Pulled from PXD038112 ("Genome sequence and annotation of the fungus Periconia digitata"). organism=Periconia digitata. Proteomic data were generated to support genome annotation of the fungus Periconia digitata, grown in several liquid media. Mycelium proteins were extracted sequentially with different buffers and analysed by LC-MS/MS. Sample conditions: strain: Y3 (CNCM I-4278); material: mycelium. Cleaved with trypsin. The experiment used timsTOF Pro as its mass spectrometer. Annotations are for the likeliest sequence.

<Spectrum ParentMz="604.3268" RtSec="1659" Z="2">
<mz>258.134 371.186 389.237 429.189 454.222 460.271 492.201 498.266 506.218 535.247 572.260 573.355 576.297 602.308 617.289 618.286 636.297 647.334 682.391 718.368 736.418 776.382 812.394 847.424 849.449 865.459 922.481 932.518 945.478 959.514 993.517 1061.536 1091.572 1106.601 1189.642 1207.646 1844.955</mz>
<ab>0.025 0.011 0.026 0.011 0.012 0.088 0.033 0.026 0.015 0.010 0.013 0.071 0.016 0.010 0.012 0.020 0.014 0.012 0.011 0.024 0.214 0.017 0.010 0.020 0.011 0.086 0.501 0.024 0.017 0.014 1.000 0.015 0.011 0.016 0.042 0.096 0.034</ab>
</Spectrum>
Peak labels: 389.24 is y3 +LEK, 460.27 is y4 +A, 573.36 is y5 +I, 736.42 is y6 +Y, 865.46 is y7 +E, 922.48 is y8 +G, 993.52 is y9 +A, 1106.60 is y10 +L, 1061.54 is b10, 454.22 is b5-18, 617.29 is b6-18, 1207.65 is p
Candidate: TLAGEYIALEK
Match confidence: 0.99
Molecular formula: C55H90N12O18
Bonds covered: 9 of 10
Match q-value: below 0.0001
Neutral mass: 1206.639 Da